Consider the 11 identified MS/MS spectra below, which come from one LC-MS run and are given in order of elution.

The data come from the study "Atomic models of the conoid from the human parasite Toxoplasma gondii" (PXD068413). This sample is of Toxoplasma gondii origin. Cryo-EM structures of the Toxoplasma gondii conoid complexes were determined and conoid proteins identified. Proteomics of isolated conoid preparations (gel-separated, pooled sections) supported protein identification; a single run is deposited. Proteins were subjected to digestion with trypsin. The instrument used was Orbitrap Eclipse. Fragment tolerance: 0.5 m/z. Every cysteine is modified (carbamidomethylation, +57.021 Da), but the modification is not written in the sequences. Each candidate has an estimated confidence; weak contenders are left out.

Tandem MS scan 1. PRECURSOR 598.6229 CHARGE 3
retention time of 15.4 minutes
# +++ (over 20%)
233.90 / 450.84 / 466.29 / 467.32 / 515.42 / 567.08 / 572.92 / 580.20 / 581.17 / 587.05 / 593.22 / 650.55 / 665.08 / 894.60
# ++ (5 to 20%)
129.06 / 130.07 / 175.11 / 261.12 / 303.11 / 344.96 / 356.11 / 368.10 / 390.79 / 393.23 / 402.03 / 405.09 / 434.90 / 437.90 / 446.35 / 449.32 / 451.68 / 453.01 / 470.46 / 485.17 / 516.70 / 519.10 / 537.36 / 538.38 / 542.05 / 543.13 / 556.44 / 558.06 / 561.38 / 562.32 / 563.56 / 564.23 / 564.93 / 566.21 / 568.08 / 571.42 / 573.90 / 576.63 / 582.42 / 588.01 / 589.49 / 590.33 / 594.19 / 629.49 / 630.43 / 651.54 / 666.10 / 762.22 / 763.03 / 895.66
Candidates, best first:
* NRGGERDDEDLAPPPR	near certain
Annotation: 175.11 (y1+); 466.29 (y4+); 233.90 (y4++); 537.36 (y5+); 650.55 (y6+); 894.60 (y8+); 393.23 (b7++); 450.84 (b8++); 515.42 (b9++); 572.92 (b10++); 629.49 (b11++); 665.08 (b12++); 449.32 (y4-NH3+); 651.54 (y6+ isotope); 895.66 (y8+ isotope)

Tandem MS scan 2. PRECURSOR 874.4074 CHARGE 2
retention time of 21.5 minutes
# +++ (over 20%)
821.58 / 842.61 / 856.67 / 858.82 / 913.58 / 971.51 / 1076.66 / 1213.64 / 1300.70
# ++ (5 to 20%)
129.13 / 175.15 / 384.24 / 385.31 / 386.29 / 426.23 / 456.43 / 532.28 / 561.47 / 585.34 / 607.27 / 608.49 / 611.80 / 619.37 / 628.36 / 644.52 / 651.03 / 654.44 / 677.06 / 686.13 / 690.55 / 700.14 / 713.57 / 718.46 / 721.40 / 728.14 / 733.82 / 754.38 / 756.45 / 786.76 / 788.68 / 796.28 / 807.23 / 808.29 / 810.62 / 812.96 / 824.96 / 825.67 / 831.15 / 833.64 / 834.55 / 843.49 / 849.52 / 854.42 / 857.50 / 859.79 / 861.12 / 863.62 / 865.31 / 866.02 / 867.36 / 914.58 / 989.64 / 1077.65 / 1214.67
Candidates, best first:
* ATGM(+15.99)ASHYAEQEAPLR	near certain
Annotation: 175.15 (y1+); 385.31 (y3+); 456.43 (y4+); 585.34 (y5+); 713.57 (y6+); 842.61 (y7+); 913.58 (y8+); 1076.66 (y9+); 1213.64 (y10+); 1300.70 (y11+); 651.03 (y11++); 788.68 (y14++); 654.44 (b7-H2O+); 843.49 (y7+ isotope); 914.58 (y8+ isotope); 1077.65 (y9+ isotope); 1214.67 (y10+ isotope)

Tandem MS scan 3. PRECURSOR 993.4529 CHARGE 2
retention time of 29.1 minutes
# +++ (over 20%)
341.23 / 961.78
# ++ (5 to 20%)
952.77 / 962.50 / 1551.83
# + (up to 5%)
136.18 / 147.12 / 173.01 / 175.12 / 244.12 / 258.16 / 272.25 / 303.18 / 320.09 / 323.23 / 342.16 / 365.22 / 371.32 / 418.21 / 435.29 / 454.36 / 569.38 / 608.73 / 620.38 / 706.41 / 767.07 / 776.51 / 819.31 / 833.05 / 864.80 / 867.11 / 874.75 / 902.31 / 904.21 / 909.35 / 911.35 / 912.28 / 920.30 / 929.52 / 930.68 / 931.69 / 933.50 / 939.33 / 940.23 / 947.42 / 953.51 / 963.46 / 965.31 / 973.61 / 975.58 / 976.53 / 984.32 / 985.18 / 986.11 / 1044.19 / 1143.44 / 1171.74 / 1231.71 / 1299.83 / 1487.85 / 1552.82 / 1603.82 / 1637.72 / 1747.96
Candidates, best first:
* YRDANASMYVQHDIM(+15.99)R	very likely
Annotation: 175.12 (y1+); 833.05 (b14++)

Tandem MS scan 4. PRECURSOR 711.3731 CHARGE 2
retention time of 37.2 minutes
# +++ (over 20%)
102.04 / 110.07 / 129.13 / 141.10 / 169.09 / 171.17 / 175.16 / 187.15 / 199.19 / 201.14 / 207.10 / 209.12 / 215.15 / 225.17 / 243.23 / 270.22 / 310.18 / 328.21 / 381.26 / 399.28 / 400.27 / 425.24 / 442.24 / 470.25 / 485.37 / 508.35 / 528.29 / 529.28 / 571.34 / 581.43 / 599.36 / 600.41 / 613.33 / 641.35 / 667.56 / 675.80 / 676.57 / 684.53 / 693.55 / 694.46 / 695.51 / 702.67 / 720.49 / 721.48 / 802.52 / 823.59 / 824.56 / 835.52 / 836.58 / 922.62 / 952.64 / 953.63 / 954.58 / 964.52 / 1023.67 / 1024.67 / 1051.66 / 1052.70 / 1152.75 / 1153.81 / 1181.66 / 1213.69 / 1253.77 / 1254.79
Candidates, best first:
* APTEAEIPQPVNR	near certain
Annotation: 175.16 (y1+); 485.37 (y4+); 613.33 (y5+); 823.59 (y7+); 952.64 (y8+); 1023.67 (y9+); 1152.75 (y10+); 1253.77 (y11+); 675.80 (y12++); 169.09 (b2+); 270.22 (b3+); 399.28 (b4+); 470.25 (b5+); 599.36 (b6+); 381.26 (b4-H2O+); 694.46 (b7-H2O+); 141.10 (a2+); 442.24 (a5+); 571.34 (a6+); 702.67 (p-H2O++); 824.56 (y7+ isotope); 1024.67 (y9+ isotope); 1153.81 (y10+ isotope); 1254.79 (y11+ isotope)

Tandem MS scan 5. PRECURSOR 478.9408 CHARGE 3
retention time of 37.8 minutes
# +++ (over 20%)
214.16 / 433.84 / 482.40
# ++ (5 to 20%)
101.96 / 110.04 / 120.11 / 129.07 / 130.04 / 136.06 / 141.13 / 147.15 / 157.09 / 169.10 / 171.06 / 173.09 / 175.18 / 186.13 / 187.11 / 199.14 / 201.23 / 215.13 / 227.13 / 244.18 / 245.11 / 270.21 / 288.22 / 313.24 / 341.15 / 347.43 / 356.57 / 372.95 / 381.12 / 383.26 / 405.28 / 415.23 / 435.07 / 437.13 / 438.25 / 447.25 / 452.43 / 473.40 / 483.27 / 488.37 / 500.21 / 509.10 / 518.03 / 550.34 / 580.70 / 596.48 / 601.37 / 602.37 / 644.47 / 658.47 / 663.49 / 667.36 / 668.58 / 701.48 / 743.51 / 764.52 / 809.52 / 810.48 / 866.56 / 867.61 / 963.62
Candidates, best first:
* SSLLAPGPSHTIVR	near certain
Annotation: 175.18 (y1+); 488.37 (y4+); 313.24 (y5++); 809.52 (y7+); 405.28 (y7++); 866.56 (y8+); 433.84 (y8++); 963.62 (y9+); 482.40 (y9++); 518.03 (y10++); 288.22 (b3+); 810.48 (b9+); 270.21 (b3-H2O+); 147.15 (a2+); 110.04 (Imm-H); 867.61 (y8+ isotope)

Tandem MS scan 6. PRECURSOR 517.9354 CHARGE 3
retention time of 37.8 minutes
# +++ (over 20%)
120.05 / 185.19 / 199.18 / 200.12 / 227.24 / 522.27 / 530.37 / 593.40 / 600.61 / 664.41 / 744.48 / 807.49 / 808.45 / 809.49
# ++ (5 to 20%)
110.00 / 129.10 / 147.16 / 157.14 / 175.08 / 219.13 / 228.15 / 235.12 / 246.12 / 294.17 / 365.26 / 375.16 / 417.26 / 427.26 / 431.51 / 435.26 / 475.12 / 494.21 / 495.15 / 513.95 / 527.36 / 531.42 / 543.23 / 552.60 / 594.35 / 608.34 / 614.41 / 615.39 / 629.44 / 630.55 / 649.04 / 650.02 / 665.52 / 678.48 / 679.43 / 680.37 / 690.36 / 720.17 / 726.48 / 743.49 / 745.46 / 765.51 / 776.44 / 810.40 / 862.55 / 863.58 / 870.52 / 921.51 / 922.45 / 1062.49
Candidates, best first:
* LAAPHAEPTAAFEAR	near certain
Annotation: 175.08 (y1+); 246.12 (y2+); 375.16 (y3+); 522.27 (y4+); 593.40 (y5+); 664.41 (y6+); 765.51 (y7+); 862.55 (y8+); 1062.49 (y10+); 600.61 (y11++); 649.04 (y12++); 720.17 (y14++); 185.19 (b2+); 690.36 (b7+); 157.14 (a2+ or y1-H2O+); 110.00 (Imm-H); 120.05 (Imm-F); 594.35 (y5+ isotope); 665.52 (y6+ isotope); 863.58 (y8+ isotope)

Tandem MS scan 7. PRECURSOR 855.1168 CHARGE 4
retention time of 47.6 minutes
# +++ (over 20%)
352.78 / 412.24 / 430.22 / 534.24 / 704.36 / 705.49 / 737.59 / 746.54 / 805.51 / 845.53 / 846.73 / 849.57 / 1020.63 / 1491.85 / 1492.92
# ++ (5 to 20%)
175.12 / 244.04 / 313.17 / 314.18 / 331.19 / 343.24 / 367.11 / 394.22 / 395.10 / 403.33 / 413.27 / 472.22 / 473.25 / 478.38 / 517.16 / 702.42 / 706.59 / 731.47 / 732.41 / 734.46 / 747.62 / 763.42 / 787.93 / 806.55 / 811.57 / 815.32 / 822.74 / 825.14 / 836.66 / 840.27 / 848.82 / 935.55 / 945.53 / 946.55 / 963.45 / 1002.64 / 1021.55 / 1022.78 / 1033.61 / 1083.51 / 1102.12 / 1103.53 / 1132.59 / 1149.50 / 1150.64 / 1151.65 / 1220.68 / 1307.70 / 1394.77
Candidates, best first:
* QDSVPSSDM(+15.99)PTSTETLSM(+15.99)PSSAESQTPESTDR	very likely
Annotation: 175.12 (y1+); 478.38 (y4+); 704.36 (y6+); 352.78 (y6++); 805.51 (y7+); 403.33 (y7++); 1020.63 (y9+); 1149.50 (y10+); 1220.68 (y11+); 1307.70 (y12+); 1394.77 (y13+); 1491.85 (y14+); 746.54 (y14++); 244.04 (b2+); 331.19 (b3+); 430.22 (b4+); 963.45 (b9+); 1132.59 (y10-NH3+); 313.17 (b3-H2O+); 412.24 (b4-H2O+); 413.27 (b4-H2O+ isotope); 705.49 (y6+ isotope); 806.55 (y7+ isotope); 1021.55 (y9+ isotope); 1150.64 (y10+ isotope); 1492.92 (y14+ isotope)

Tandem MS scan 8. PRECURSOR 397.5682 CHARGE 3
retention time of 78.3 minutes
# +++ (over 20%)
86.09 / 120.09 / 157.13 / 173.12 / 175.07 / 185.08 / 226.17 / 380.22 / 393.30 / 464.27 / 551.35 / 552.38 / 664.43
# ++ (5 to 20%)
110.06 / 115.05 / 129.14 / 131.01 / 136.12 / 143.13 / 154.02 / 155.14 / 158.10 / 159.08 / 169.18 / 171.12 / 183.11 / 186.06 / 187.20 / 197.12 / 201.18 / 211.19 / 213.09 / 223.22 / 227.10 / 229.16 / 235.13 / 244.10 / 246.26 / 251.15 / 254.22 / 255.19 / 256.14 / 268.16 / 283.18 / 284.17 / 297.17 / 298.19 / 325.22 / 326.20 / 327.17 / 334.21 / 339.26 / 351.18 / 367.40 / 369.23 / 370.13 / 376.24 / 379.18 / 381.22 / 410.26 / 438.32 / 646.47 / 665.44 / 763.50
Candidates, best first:
* AIAATVLSAFAR	near certain
Annotation: 175.07 (y1+); 246.26 (y2+); 393.30 (y3+); 197.12 (y3++); 464.27 (y4+); 551.35 (y5+); 664.43 (y6+); 763.50 (y7+); 185.08 (b2+); 256.14 (b3+); 327.17 (b4+); 229.16 (y2-NH3+); 376.24 (y3-NH3+); 410.26 (b5-H2O+); 157.13 (a2+ or y1-H2O+); 86.09 (Imm-L/I); 120.09 (Imm-F); 552.38 (y5+ isotope); 665.44 (y6+ isotope)

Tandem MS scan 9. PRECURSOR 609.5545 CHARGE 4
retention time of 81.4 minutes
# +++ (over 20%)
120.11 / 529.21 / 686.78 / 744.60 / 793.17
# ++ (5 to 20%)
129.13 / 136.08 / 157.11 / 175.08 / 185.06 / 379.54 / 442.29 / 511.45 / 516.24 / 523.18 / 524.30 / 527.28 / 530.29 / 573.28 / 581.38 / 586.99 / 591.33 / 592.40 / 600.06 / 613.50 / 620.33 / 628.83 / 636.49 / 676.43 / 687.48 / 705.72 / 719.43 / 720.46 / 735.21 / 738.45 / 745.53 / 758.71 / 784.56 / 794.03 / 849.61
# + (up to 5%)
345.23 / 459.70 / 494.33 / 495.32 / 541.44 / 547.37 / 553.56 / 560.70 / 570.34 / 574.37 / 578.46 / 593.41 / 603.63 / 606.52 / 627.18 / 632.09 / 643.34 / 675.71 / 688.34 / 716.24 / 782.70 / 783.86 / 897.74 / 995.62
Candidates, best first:
* EGGFSLFLPDTVNAAMGHPYRR	very likely
Annotation: 175.08 (y1+); 586.99 (y10++); 636.49 (y11++); 686.78 (y12++); 744.60 (y13++); 793.17 (y14++); 529.21 (y14+++); 849.61 (y15++); 738.45 (b7+); 591.33 (y4+ or b6+); 120.11 (Imm-F); 136.08 (Imm-Y)

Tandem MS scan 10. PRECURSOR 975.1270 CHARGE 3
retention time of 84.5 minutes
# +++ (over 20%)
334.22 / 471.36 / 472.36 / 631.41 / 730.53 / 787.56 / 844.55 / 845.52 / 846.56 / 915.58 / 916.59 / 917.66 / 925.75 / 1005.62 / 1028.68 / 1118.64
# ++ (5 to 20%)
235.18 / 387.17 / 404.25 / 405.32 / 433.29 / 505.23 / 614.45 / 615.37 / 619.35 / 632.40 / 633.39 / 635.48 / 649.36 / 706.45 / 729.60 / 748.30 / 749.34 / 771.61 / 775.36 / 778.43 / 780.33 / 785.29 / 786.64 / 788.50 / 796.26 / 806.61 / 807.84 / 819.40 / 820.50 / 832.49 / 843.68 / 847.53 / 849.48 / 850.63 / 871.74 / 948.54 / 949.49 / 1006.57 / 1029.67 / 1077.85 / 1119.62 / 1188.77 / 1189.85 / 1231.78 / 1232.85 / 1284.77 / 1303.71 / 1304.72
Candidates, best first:
* YAVVAEDAEGIITCQDCIAGGVCPGGLK	near certain
Annotation: 471.36 (y5+); 631.41 (y6+); 730.53 (y7+); 787.56 (y8+); 844.55 (y9+); 915.58 (y10+); 1028.68 (y11+); 1188.77 (y12+); 1303.71 (y13+); 235.18 (b2+); 334.22 (b3+); 433.29 (b4+); 819.40 (b8+); 948.54 (b9+); 1118.64 (b11+); 1231.78 (b12+); 405.32 (a4+); 472.36 (y5+ isotope); 632.40 (y6+ isotope); 845.52 (y9+ isotope); 916.59 (y10+ isotope); 1029.67 (y11+ isotope); 1119.62 (b11+ isotope); 1189.85 (y12+ isotope); 1232.85 (b12+ isotope); 1304.72 (y13+ isotope)

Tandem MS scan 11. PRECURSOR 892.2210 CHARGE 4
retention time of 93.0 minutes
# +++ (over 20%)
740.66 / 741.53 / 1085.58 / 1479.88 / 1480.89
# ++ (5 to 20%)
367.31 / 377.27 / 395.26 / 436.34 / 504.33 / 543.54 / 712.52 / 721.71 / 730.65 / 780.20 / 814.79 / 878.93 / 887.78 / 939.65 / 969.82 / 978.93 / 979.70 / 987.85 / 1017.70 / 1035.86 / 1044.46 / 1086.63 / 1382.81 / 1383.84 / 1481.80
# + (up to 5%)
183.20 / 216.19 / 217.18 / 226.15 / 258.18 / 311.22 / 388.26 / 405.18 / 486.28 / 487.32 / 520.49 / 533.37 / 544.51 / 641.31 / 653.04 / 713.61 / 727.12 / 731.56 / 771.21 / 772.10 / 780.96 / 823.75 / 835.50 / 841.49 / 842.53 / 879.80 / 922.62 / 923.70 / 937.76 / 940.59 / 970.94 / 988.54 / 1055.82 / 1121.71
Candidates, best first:
* QEFVPKPLPPPTQVSQVTLPPSLPFEAESSYR	near certain
Annotation: 841.49 (y7+); 988.54 (y8+); 1085.58 (y9+); 543.54 (y9++); 1382.81 (y12+); 1479.88 (y13+); 740.66 (y13++); 258.18 (b2+); 504.33 (b4+); 939.65 (b8+); 730.65 (b13++); 780.20 (b14++); 823.75 (b15++); 887.78 (b16++); 987.85 (b18++); 388.26 (b3-NH3+); 487.32 (b4-NH3+); 922.62 (b8-NH3+); 978.93 (b18-H2O++); 377.27 (a3+); 940.59 (b8+ isotope); 1086.63 (y9+ isotope); 1383.84 (y12+ isotope); 1480.89 (y13+ isotope)